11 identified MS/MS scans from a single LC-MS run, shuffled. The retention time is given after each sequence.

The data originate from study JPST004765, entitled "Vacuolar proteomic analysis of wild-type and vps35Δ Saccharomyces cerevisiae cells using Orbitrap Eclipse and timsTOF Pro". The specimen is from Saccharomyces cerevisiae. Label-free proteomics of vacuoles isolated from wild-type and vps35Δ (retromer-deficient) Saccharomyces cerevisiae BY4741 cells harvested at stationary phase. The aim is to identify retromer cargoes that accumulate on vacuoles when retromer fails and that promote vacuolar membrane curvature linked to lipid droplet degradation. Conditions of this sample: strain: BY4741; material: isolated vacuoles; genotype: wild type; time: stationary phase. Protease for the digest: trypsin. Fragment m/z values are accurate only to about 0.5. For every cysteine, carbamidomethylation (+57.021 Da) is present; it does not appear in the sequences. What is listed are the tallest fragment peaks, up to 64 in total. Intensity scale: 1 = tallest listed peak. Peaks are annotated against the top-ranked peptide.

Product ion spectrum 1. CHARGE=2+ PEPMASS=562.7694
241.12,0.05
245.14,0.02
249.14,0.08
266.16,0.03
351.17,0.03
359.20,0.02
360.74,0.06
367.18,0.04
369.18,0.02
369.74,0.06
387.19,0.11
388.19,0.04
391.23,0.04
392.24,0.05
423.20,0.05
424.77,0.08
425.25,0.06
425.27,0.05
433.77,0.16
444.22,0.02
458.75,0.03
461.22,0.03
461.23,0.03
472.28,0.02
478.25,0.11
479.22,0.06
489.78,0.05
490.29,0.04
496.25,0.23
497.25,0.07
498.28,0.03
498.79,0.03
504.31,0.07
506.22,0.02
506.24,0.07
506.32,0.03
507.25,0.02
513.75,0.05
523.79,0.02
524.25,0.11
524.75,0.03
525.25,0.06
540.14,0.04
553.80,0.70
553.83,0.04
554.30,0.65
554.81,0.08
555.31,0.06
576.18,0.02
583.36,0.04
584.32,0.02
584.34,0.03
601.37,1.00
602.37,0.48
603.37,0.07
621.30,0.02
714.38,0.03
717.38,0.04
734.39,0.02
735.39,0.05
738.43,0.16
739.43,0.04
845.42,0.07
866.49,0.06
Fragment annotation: 601.37 is y_5, 553.80 is prec-H2O++, 602.37 is y_5 isotope, 496.25 is a_4, 433.77 is y_7++, 738.43 is y_6, 524.25 is b_4, 387.19 is b_3, 504.31 is y_4, 845.42 is b_7-H2O, 506.24 is b_4-H2O, 866.49 is y_7, 241.12 is b_2-H2O, 583.36 is y_5-H2O, 717.38 is b_6-NH3, 739.43 is y_6 isotope, 388.19 is b_3 isotope, 391.23 is y_3, 359.20 is a_3, 369.18 is b_3-H2O, 245.14 is y_2-NH3, 621.30 is b_5, 734.39 is b_6
Candidate: EEQHPLESR
Confidence: 0.99
Runners-up: nothing close
Recorded at 6.3 min

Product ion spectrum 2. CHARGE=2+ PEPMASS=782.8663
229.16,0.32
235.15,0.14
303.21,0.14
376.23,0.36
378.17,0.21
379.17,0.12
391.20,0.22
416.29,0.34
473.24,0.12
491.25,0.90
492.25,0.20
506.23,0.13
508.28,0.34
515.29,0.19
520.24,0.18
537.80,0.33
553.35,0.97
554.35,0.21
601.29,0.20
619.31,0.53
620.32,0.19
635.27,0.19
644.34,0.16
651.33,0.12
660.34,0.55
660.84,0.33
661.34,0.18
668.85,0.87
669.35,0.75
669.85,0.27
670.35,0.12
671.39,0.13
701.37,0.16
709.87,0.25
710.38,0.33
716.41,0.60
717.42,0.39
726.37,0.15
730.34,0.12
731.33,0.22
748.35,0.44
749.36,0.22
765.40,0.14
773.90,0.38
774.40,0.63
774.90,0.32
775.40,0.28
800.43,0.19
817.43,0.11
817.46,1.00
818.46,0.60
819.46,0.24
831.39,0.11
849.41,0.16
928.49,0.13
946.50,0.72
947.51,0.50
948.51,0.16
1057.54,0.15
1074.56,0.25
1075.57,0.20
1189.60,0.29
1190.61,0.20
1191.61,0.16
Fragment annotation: 817.46 is y_7, 553.35 is y_5, 491.25 is b_4, 668.85 is y_11++, 946.50 is y_8, 716.41 is y_6, 818.46 is y_7 isotope, 619.31 is b_5, 947.51 is y_8 isotope, 748.35 is b_6, 773.90 is prec-H2O++, 376.23 is b_3, 416.29 is y_4, 537.80 is y_9++, 229.16 is b_2, 1189.60 is y_10, 1074.56 is y_9, 709.87 is b_12++, 731.33 is b_6-NH3, 749.36 is b_6 isotope, 554.35 is y_5 isotope, 1075.57 is y_9 isotope, 1190.61 is y_10 isotope, 601.29 is b_5-H2O, 492.25 is b_4 isotope, 620.32 is b_5 isotope, 800.43 is y_7-NH3, 849.41 is b_7, 1057.54 is y_9-NH3, 726.37 is y_12++, 303.21 is y_3, 928.49 is y_8-H2O, 473.24 is b_4-H2O, 730.34 is b_6-H2O, 831.39 is b_7-H2O
Candidate: LDFDQETYHIGVQ
Confidence: 0.99
Runners-up: nothing close
Recorded at 17.7 min

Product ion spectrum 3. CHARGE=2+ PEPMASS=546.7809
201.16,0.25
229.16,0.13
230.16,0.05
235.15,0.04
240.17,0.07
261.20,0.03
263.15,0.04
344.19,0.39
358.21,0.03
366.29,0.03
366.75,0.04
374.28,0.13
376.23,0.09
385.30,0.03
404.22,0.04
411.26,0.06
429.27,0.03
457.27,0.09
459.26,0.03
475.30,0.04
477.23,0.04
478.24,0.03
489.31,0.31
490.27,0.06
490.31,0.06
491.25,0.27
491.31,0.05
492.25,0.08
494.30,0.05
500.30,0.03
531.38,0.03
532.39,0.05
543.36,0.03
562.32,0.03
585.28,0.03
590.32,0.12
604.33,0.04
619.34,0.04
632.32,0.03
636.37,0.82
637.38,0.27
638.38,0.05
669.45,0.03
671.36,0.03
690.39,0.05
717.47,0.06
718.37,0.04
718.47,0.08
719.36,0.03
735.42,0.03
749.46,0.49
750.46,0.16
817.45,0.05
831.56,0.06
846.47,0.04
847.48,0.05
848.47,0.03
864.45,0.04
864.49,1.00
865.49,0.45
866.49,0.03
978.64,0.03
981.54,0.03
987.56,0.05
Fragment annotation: 864.49 is y_7, 636.37 is y_5, 749.46 is y_6, 865.49 is y_7 isotope, 344.19 is b_3, 489.31 is y_4, 637.38 is y_5 isotope, 201.16 is a_2, 750.46 is y_6 isotope, 229.16 is b_2, 457.27 is b_4, 376.23 is y_3, 717.47 is b_6, 847.48 is y_7-NH3, 619.34 is y_5-NH3, 604.33 is b_5, 846.47 is y_7-H2O, 261.20 is y_2, 848.47 is y_7-NH3 isotope, 429.27 is a_4, 358.21 is y_3-H2O
Candidate: IDDLFLDNK
Confidence: 0.99
Runners-up: nothing close
Recorded at 20.1 min

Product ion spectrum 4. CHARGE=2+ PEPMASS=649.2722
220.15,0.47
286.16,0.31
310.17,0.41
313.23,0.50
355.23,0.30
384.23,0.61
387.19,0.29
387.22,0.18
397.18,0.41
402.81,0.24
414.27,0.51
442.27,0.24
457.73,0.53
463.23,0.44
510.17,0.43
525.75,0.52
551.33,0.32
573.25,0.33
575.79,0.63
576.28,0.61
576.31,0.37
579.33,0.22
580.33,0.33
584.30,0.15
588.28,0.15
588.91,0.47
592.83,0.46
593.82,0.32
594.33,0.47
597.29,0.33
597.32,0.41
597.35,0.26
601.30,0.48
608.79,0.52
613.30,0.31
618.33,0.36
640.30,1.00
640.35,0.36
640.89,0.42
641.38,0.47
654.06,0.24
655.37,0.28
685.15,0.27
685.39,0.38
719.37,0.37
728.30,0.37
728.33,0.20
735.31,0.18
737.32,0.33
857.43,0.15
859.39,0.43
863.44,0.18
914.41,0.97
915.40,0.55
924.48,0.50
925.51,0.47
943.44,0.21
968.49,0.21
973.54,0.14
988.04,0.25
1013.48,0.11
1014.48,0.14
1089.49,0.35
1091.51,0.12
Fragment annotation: 640.30 is prec-H2O++, 914.41 is b_8, 384.23 is y_3, 915.40 is b_8 isotope, 859.39 is y_7, 310.17 is b_3, 685.39 is y_5, 728.30 is b_7, 1089.49 is y_9, 613.30 is b_6, 1013.48 is b_9
Candidate: HATESSDWVHE
Confidence: 0.99
Runners-up: nothing close
Recorded at 9.8 min

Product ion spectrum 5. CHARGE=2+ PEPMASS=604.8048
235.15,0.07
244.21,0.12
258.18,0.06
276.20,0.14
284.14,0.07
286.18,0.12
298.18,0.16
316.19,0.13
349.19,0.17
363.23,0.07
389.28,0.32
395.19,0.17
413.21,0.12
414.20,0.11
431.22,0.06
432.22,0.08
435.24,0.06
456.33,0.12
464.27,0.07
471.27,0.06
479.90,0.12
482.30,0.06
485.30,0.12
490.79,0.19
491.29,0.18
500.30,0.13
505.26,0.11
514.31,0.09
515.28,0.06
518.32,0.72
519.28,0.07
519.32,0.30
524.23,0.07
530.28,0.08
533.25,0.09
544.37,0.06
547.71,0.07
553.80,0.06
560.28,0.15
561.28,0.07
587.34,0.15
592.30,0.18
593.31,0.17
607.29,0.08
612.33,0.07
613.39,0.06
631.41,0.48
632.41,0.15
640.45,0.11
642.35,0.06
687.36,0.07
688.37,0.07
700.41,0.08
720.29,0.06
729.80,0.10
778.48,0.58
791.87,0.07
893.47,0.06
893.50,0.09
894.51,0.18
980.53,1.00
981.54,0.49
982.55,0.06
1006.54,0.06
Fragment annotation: 980.53 is y_8, 518.32 is y_4, 778.48 is y_6, 981.54 is y_8 isotope, 631.41 is y_5, 389.28 is y_3, 490.79 is y_8++, 298.18 is b_3-H2O, 560.28 is b_5-H2O, 632.41 is y_5 isotope, 276.20 is y_2, 316.19 is b_3, 500.30 is y_4-H2O, 413.21 is b_4-H2O, 893.50 is y_7, 561.28 is b_5-H2O isotope, 519.28 is y_4 isotope, 258.18 is y_2-H2O, 431.22 is b_4
Candidate: EVSDFLELEK
Confidence: 0.99
Runners-up: nothing close
Recorded at 18.6 min

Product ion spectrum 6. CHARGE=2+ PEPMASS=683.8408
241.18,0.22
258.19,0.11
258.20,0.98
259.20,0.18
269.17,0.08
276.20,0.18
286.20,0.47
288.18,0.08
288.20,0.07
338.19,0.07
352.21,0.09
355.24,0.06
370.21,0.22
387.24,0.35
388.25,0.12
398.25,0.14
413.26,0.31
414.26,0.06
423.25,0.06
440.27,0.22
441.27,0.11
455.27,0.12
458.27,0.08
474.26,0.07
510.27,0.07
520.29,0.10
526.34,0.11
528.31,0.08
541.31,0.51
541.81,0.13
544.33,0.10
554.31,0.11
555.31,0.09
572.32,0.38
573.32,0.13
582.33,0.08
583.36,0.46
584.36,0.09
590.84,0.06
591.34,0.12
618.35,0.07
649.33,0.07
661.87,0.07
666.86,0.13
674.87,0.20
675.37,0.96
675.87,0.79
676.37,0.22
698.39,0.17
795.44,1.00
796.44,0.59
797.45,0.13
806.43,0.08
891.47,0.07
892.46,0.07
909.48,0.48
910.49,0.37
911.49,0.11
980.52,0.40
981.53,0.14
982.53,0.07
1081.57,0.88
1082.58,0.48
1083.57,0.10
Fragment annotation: 795.44 is y_7, 258.20 is a_2, 1081.57 is y_10, 796.44 is y_7 isotope, 541.31 is y_10++, 1082.58 is y_10 isotope, 909.48 is y_8, 286.20 is b_2, 583.36 is y_5, 980.52 is y_9, 572.32 is b_5, 387.24 is b_3, 413.26 is y_3, 370.21 is b_3-NH3, 440.27 is b_4-H2O, 674.87 is prec-H2O++, 276.20 is y_2, 698.39 is y_6, 398.25 is y_7++, 981.53 is y_9 isotope, 573.32 is b_5 isotope, 455.27 is y_8++, 388.25 is b_3 isotope, 554.31 is b_5-H2O, 526.34 is y_4, 544.33 is a_5, 584.36 is y_5 isotope, 458.27 is b_4, 269.17 is b_2-NH3, 891.47 is y_8-H2O, 414.26 is y_3 isotope, 590.84 is y_11++
Candidate: WVTANPDGLHEK
Confidence: 0.99
Runners-up: nothing close
Recorded at 11.5 min

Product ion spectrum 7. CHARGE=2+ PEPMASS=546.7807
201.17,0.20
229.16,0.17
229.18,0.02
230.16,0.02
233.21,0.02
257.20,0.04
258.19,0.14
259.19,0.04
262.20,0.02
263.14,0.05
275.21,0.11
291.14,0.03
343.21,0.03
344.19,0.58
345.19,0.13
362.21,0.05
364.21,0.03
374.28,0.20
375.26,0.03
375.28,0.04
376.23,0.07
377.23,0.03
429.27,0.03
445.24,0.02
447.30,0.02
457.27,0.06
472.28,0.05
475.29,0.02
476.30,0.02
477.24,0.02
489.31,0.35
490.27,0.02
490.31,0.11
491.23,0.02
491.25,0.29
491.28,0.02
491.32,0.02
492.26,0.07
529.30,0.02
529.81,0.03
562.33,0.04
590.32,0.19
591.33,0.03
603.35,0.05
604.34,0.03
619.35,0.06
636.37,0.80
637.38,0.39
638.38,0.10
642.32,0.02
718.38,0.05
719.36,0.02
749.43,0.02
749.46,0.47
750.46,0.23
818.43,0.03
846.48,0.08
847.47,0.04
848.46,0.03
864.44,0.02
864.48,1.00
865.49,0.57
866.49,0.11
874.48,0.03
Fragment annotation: 864.48 is y_7, 636.37 is y_5, 344.19 is b_3, 865.49 is y_7 isotope, 749.46 is y_6, 637.38 is y_5 isotope, 489.31 is y_4, 750.46 is y_6 isotope, 374.28 is y_3, 201.17 is a_2, 229.16 is b_2, 258.19 is y_2-NH3, 275.21 is y_2, 846.48 is y_7-H2O, 457.27 is b_4, 619.35 is y_5-NH3, 472.28 is y_4-NH3, 257.20 is y_2-H2O, 604.34 is b_5, 429.27 is a_4, 818.43 is b_7, 719.36 is b_6, 490.27 is y_4 isotope
Candidate: DLDLFDVQK
Confidence: 0.99
Runners-up: nothing close
Recorded at 20.2 min

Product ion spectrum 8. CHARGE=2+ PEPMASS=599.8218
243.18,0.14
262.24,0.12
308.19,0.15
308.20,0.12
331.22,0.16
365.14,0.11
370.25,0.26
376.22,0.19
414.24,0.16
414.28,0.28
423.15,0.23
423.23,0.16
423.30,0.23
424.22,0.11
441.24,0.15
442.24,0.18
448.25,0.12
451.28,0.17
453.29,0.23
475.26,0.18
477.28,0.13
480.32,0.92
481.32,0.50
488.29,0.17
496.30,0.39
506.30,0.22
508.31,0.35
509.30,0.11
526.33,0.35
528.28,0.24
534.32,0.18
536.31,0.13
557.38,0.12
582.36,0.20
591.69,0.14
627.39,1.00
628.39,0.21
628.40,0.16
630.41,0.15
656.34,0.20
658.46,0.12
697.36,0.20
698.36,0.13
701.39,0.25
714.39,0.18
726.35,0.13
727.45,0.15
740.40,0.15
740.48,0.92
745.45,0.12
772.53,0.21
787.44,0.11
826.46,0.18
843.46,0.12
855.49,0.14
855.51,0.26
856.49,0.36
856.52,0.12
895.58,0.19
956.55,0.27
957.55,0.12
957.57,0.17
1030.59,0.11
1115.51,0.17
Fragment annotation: 627.39 is y_5, 480.32 is y_4, 740.48 is y_6, 526.33 is y_9-H2O++, 956.55 is y_8, 855.51 is y_7, 701.39 is b_6-H2O, 423.30 is y_3, 628.39 is y_5 isotope, 441.24 is b_4-H2O, 243.18 is b_2, 957.55 is y_8 isotope
Candidate: ELTDLFGYKL
Confidence: 0.99
Runners-up: nothing close
Recorded at 23.6 min

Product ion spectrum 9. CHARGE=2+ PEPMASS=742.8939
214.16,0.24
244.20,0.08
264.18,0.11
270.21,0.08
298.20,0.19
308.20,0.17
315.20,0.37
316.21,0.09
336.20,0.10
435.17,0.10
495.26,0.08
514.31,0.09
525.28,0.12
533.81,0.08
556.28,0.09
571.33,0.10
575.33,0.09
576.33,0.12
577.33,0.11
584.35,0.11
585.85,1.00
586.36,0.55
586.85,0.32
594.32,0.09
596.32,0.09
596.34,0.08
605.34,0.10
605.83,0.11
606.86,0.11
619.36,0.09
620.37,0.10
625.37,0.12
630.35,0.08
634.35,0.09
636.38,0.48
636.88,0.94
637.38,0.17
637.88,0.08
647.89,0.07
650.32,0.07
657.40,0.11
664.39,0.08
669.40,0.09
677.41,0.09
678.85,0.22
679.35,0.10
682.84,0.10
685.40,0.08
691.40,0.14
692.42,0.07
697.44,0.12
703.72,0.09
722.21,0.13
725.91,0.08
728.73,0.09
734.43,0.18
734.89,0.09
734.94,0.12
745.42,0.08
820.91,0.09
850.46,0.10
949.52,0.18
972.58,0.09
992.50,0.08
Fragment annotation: 585.85 is y_10++, 636.38 is y_11++, 315.20 is b_3, 214.16 is b_2, 298.20 is b_3-NH3, 697.44 is y_6, 625.37 is b_6, 584.35 is y_5
Candidate: NVTPVNYLNSVHK
Confidence: 0.99
Runners-up: nothing close
Recorded at 14.3 min

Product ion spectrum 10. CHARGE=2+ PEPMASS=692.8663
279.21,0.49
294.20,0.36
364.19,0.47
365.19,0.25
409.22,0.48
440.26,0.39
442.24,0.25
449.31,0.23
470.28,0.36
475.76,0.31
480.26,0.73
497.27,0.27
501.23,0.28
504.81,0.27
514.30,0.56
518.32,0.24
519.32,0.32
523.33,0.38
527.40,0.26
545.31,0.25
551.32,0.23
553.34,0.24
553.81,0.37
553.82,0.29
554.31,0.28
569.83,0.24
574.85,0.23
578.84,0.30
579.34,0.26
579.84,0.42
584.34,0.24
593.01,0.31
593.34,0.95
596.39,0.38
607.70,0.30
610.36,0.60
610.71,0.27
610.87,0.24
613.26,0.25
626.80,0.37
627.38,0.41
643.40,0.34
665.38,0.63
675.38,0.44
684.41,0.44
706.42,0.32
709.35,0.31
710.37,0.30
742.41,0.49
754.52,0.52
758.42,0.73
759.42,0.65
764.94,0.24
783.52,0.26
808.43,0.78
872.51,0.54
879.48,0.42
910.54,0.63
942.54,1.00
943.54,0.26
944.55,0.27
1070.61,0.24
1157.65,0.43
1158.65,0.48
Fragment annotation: 942.54 is y_9, 758.42 is y_7, 610.36 is b_12++ or b_6-NH3, 514.30 is b_5, 742.41 is b_7, 279.21 is y_2, 1157.65 is y_11, 627.38 is b_6, 643.40 is y_6, 553.82 is b_11++, 497.27 is b_5-NH3, 943.54 is y_9 isotope, 579.34 is y_11++, 518.32 is b_10++, 1070.61 is y_10, 449.31 is y_4
Candidate: NISQAIDGHVAIF
Confidence: 0.99
Runners-up: nothing close
Recorded at 20.5 min

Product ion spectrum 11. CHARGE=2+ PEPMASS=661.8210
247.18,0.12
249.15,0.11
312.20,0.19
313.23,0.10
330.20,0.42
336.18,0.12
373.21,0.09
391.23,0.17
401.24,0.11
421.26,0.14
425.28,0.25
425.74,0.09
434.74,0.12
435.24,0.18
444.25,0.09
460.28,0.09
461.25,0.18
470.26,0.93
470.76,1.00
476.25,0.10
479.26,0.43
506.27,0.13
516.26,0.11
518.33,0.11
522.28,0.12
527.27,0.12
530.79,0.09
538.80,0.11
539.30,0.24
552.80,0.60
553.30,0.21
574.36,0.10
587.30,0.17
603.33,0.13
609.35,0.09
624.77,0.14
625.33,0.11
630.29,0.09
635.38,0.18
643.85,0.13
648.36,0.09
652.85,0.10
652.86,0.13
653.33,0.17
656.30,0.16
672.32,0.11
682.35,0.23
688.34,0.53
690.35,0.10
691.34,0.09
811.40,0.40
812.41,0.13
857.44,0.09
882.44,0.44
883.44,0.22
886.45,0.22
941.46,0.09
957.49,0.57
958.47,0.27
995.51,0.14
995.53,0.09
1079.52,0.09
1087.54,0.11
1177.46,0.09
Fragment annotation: 552.80 is b_10++, 957.49 is b_9, 688.34 is b_6, 479.26 is b_9++, 958.47 is b_9 isotope, 886.45 is b_8, 635.38 is y_6, 587.30 is b_5, 652.86 is prec-H2O++, 401.24 is a_3, 249.15 is b_2-NH3, 516.26 is b_4, 1087.54 is b_10-NH3
Candidate: QHYSATPTAFVT
Confidence: 0.99
Runners-up: nothing close
Recorded at 14.7 min